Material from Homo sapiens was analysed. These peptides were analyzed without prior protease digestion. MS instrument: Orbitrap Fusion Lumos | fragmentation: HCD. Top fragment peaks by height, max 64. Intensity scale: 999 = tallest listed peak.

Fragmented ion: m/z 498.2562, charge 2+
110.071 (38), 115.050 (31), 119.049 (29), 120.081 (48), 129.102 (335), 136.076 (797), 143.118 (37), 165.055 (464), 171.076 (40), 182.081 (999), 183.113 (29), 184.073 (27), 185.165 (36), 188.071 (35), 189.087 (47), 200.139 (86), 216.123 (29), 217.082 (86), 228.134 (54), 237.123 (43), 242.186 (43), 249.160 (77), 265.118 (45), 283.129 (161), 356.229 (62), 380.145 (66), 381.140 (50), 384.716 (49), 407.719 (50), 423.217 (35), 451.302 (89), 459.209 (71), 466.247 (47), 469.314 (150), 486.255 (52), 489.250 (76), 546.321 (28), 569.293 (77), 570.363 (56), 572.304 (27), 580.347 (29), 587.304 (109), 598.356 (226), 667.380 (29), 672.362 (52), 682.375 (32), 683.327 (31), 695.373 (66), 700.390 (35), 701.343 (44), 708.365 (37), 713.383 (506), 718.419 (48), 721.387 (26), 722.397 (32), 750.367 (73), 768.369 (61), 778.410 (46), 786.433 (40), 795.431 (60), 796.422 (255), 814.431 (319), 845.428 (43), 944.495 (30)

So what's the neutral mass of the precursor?
The neutral mass is 994.498 Da, from (m/z − 1.00728) × 2.

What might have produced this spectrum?
GGLKLEDTY - 99%

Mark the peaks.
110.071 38 unassigned
115.050 31 b(2)
119.049 29 unassigned
120.081 48 unassigned
129.102 335 unassigned
136.076 797 immonium Y
143.118 37 unassigned
165.055 464 unassigned
171.076 40 unassigned
182.081 999 y(1)
183.113 29 unassigned
184.073 27 unassigned
185.165 36 unassigned
188.071 35 unassigned
189.087 47 int(DT-CO)
200.139 86 a(3)
216.123 29 unassigned
217.082 86 int(DT)
228.134 54 b(3)
237.123 43 unassigned
242.186 43 int(LK)
249.160 77 unassigned
265.118 45 y(2)-H2O
283.129 161 y(2)
356.229 62 b(4)
380.145 66 y(3)-H2O
381.140 50 unassigned
384.716 49 unassigned
407.719 50 b(8)++
423.217 35 unassigned
451.302 89 b(5)-H2O
459.209 71 int(LEDT)
466.247 47 unassigned
469.314 150 b(5)
486.255 52 int(KLED)
489.250 76 prec-H2O++
546.321 28 unassigned
569.293 77 unassigned
570.363 56 a(6)
572.304 27 unassigned
580.347 29 b(6)-H2O
587.304 109 unassigned
598.356 226 b(6)
667.380 29 unassigned
672.362 52 unassigned
682.375 32 unassigned
683.327 31 unassigned
695.373 66 b(7)-H2O
700.390 35 unassigned
701.343 44 unassigned
708.365 37 unassigned
713.383 506 b(7)
718.419 48 unassigned
721.387 26 unassigned
722.397 32 unassigned
750.367 73 y(6)-H2O
768.369 61 unassigned
778.410 46 unassigned
786.433 40 a(8)
795.431 60 unassigned
796.422 255 b(8)-H2O
814.431 319 b(8)
845.428 43 unassigned
944.495 30 unassigned

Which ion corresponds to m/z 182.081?
Identity of m/z 182.081: y(1) - the last residue (Y), charge 1+.

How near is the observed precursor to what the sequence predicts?
The computed m/z is 498.2558; the error is therefore +0.7 ppm.

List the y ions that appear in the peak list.
y1 and y2.